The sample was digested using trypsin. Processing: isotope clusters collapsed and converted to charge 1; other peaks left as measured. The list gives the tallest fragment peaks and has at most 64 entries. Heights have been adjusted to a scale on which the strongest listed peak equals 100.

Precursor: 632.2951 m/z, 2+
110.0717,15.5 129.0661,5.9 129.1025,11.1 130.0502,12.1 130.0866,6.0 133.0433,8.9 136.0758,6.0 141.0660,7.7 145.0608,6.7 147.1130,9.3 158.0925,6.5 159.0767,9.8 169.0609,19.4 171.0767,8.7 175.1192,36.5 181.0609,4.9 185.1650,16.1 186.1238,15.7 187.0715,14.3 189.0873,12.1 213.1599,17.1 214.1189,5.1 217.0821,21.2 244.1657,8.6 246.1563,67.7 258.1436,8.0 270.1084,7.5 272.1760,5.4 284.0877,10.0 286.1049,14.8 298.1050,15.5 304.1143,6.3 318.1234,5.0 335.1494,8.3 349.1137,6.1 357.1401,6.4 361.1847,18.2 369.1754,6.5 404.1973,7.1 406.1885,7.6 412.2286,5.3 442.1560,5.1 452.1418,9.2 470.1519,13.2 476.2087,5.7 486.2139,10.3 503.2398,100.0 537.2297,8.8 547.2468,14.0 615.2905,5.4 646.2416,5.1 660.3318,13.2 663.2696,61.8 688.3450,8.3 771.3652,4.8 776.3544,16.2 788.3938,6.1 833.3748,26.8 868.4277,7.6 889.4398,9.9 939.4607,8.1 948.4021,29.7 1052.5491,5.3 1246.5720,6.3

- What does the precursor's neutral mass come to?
  By the relation M = (m/z − 1.00728) × 2, M is 1262.576 Da.

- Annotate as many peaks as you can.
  [(175.1192, "y1 +R"), (246.1563, "y2 +A"), (361.1847, "y3 +N[Deamidated]"), (476.2087, "y4 +D"), (547.2468, "y5 +A"), (660.3318, "y6 +L"), (889.4398, "y8 +TQ"), (217.0821, "b2 +TD"), (304.1143, "b3 +S"), (158.0925, "y1-NH3"), (286.1049, "b3-H2O"), (357.1401, "b4-H2O"), (189.0873, "a2")]

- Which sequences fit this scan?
    TDSATQLADN[Deamidated]AR	99%

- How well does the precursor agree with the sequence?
  That is an error of +1.4 ppm, since the calculated m/z is 632.2942.

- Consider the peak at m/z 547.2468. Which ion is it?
  That peak, m/z 547.2468, is y5: the last 5 residues (ADNAR), charge 1+.